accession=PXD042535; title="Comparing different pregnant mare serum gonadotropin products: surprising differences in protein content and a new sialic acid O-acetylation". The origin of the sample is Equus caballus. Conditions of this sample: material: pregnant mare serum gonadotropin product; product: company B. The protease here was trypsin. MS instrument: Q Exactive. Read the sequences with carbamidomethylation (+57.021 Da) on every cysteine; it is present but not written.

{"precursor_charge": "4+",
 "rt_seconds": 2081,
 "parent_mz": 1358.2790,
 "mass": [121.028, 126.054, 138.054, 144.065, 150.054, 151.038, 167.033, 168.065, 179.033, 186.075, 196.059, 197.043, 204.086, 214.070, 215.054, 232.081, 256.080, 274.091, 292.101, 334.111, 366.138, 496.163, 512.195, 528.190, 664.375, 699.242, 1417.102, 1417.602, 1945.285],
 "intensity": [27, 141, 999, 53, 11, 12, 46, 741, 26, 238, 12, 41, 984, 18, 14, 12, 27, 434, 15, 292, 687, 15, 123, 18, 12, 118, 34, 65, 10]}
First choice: unidentified
Measured neutral mass: 5429.087 Da